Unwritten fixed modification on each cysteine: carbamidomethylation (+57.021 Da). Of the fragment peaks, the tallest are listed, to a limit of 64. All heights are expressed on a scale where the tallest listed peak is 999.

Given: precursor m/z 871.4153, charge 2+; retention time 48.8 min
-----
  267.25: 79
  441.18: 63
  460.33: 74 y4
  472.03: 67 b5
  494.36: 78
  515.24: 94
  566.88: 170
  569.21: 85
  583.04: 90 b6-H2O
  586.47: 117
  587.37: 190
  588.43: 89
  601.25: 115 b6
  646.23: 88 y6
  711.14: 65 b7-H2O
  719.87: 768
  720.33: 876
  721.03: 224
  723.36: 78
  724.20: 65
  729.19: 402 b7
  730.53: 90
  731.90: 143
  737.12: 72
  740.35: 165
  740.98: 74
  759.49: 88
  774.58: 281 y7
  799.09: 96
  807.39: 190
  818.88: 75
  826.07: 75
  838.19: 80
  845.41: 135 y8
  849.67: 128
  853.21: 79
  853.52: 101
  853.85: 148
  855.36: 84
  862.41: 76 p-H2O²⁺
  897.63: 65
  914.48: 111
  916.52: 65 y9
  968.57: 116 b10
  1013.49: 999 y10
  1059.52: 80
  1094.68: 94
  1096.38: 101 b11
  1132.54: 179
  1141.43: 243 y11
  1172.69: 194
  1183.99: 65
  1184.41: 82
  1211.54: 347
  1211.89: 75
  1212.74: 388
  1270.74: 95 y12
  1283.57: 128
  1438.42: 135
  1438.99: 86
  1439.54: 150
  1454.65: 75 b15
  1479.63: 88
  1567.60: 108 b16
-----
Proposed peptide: AAEAEEQPAAQADTALR
ID confidence: very strong
Modifications: none
Molecular formula: C71H116N22O29
Explained intensity: 32%
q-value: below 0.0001
From protein: SAP domain-containing protein (AB1Y20_012920, A0AB34IM49)
Residues: 489-505
Stretches of unproven order: A1-E5, A12-D13, T14-A15

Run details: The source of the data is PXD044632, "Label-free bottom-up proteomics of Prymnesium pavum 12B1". The biological source of the sample is Prymnesium parvum. Conditions of this sample: strain: 12B1; material: lyophilized cell pellet; extract: tryptic peptides (urea/SDS lysate). Protease for the digest: trypsin. Setup: Orbitrap Fusion, CID. MS2 resolution: low (0.5 m/z tolerance).